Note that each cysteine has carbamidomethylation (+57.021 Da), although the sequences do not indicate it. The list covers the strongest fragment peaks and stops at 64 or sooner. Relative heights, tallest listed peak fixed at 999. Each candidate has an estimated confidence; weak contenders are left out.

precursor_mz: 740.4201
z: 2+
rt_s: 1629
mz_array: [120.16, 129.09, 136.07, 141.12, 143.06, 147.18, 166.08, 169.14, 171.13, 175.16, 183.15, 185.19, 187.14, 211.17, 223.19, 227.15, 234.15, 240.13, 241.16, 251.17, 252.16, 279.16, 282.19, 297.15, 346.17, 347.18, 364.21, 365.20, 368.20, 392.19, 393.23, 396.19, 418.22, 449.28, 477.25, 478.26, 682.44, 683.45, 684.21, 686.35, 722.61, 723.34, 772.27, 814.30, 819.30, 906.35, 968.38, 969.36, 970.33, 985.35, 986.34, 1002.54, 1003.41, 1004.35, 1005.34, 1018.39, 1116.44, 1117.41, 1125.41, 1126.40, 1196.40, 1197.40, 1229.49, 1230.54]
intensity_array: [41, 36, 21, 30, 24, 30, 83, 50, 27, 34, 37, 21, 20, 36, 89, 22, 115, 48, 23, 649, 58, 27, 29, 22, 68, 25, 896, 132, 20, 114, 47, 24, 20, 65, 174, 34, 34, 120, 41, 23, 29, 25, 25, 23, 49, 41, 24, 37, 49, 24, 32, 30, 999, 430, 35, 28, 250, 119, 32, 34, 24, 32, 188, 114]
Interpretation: LHLLPSPLSEAFR 99%
Modifications: none
Elemental formula: C69H110N18O18
Monoisotopic mass: 1478.8245 Da
Precursor mass error: +0.7 ppm
Intensity explained: 73%
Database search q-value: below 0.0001
From protein: Integrator complex subunit 9 (IntS9, Q95TS5)
Position in protein: 161-173
Observed mass: 1478.826 Da
Peak labels: y9 at 1003.41, b3 at 364.21, b2 at 251.17, y9 iso1 at 1004.35, y10 at 1116.44, y11 at 1229.49, b4 at 477.25, b3 iso1 at 365.20, y10 iso1 at 1117.41, y11 iso1 at 1230.54, a2 at 223.19, b3-H2O at 346.17, a4 at 449.28, y7 at 819.30, Imm-F at 120.16, y8 at 906.35, y1 at 175.16, b4 iso1 at 478.26, y9-NH3 at 986.34, y9-H2O at 985.35

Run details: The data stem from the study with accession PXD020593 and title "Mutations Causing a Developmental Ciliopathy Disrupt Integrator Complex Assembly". Species in the dataset: Drosophila melanogaster and Homo sapiens. Experimental condition: strain: S2. Enzymatic digestion was performed using trypsin. Measurements were performed with Orbitrap Fusion as the instrument. The fragment scans are low resolution (about ±0.5 m/z).